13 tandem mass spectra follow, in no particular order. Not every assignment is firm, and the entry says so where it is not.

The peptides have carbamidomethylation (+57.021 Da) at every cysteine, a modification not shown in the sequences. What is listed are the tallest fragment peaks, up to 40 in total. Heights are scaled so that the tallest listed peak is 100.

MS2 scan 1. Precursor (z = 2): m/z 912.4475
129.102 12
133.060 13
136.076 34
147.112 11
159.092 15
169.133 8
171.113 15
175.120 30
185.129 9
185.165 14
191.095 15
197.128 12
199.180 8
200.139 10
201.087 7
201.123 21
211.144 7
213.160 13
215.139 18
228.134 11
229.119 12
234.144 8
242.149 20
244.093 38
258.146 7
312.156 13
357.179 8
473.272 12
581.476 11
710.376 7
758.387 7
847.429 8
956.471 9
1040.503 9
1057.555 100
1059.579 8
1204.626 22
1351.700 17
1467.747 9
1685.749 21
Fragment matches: none made
Candidate: no reliable match

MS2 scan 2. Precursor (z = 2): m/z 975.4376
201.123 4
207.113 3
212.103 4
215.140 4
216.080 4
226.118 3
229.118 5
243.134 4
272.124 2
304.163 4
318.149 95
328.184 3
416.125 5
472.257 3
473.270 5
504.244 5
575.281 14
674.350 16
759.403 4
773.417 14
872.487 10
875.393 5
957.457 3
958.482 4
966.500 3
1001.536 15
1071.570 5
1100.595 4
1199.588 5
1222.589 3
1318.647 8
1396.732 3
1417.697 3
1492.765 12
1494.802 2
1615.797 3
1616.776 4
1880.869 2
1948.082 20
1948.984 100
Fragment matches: none made
Candidate: not identified

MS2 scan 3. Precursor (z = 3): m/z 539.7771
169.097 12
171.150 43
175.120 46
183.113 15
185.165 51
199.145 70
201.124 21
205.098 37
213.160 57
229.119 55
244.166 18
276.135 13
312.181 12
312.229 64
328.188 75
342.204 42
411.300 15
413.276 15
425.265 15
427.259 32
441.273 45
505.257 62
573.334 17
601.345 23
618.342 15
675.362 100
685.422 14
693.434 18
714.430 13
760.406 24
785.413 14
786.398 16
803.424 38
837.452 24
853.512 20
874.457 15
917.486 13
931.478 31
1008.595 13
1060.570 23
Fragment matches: none made
Candidate: not identified

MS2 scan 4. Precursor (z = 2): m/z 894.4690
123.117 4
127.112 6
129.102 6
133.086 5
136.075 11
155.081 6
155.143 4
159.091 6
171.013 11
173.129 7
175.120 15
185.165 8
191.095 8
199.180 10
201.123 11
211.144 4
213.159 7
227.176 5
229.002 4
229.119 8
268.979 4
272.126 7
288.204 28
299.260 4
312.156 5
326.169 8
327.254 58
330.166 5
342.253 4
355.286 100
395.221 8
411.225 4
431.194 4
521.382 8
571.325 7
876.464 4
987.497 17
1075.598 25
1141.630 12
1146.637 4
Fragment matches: none made
Candidate: unknown

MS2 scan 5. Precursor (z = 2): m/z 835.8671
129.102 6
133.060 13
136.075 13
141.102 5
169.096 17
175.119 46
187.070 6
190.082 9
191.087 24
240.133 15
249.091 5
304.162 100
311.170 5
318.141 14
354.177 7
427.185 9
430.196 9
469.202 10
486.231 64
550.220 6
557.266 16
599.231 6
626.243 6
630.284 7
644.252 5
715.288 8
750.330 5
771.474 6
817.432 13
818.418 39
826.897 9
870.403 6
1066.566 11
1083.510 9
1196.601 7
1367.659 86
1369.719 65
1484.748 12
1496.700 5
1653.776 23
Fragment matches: none made
Candidate: no peptide assigned

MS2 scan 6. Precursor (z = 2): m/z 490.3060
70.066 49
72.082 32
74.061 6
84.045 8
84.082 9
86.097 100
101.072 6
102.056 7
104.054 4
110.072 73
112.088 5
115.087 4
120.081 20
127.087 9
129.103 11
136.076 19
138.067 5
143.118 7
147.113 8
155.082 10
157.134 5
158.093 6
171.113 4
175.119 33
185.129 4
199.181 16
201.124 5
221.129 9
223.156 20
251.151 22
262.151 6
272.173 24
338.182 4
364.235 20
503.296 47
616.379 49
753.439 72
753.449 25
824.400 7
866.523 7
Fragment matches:
175.119	y1+ +R
503.296	y4+ +AKE
616.379	y5+ +L
753.439	y6+ +H
866.523	y7+ +L
364.235	b3+ +LLH
158.093	y1-NH3+
199.181	a2+
157.134	LA-CO internal
185.129	LA internal
223.156	LH-CO internal
251.151	LH internal
84.045	Imm-E-H2O
84.082	Imm-K-NH3
86.097	Imm-L/I
102.056	Imm-E
110.072	Imm-H
112.088	Imm-R-NH3
Candidate: LLHLAKER
Probability correct: 90%
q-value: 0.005
Order taken from the database: A5-E7

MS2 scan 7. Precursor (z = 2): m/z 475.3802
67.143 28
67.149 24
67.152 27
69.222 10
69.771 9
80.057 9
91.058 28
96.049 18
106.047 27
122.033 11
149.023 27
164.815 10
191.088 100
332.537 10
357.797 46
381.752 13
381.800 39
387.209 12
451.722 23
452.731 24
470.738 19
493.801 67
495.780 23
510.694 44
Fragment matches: none made
Candidate: none found

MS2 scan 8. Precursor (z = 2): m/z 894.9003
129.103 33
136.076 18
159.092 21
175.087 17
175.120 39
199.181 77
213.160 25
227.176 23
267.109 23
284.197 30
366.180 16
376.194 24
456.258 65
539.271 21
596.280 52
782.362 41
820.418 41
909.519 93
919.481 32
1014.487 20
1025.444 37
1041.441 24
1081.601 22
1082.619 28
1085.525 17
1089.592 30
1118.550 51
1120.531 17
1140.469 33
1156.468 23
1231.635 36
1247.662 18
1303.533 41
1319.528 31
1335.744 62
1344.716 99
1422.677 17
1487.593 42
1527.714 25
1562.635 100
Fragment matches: none made
Candidate: not identified

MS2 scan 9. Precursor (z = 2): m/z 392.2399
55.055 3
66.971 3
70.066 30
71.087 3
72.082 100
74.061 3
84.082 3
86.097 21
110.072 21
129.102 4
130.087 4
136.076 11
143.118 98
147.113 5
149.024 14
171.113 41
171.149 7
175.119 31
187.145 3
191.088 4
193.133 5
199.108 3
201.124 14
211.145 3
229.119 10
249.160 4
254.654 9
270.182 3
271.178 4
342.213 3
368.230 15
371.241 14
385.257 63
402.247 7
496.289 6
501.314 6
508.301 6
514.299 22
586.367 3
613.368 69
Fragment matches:
175.119	y1+ +R
385.257	y3+ +PL
514.299	y4+ +E
613.368	y5+ +V
171.113	b2+ +AV
270.182	b3+ +V
271.178	y2-NH3+
368.230	y3-NH3+
496.289	y4-H2O+
143.118	a2+
201.124	VE-CO internal
211.145	PL internal
229.119	VE internal
70.066	Imm-P
72.082	Imm-V
86.097	Imm-L/I
Candidate: AVVEPLR
Probability correct: 60%

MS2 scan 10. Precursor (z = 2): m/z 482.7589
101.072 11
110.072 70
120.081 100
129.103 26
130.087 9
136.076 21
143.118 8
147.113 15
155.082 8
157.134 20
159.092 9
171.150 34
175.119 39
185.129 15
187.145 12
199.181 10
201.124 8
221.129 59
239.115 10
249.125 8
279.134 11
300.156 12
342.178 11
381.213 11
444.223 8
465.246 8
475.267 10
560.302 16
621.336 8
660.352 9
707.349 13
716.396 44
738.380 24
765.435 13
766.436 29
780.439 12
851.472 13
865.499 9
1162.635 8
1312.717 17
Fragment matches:
147.113	y1+ +K
560.302	y6+
716.396	y8+ +GV
249.125	b2+ +TF
129.103	y1-H2O+
130.087	y1-NH3+
444.223	b5-H2O+
221.129	a2+
120.081	Imm-F
Candidate: TFGVGDGALK
Probability correct: 65%

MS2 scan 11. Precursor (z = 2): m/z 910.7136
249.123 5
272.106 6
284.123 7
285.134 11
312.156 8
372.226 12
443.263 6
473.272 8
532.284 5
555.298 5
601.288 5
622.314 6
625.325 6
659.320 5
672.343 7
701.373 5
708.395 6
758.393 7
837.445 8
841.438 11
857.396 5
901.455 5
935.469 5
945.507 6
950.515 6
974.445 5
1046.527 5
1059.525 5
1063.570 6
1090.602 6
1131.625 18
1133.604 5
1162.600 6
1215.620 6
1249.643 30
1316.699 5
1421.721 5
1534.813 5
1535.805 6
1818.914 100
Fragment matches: none made
Candidate: not identified

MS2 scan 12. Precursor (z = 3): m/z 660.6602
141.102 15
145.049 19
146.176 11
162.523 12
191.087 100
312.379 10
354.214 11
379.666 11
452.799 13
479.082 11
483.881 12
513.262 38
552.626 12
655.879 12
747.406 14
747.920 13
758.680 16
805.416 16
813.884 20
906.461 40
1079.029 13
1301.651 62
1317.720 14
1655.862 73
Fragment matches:
805.416	y6+
906.461	b8+
Candidate: WAQGAKTYGPDKMHAYR
Probability correct: 55%

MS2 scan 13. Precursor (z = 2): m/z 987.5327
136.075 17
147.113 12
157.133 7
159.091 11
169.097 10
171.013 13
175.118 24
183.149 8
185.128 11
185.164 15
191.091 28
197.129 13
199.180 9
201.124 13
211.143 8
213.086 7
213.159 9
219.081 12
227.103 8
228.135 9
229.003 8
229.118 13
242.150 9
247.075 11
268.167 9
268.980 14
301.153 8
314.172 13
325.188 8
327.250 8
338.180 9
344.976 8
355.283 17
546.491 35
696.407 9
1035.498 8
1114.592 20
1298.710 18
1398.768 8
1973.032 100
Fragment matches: none made
Candidate: no confident match

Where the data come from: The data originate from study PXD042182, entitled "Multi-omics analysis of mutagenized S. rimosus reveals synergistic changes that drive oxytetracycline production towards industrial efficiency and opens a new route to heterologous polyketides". The specimen is from Streptomyces rimosus subsp. rimosus. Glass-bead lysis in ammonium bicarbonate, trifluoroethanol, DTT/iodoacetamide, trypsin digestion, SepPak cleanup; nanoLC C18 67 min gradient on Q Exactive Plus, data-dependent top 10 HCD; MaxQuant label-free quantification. Proteins were subjected to digestion with trypsin. The peak lists were processed by MaxQuant, which moves fragments of known charge to their 1+ m/z.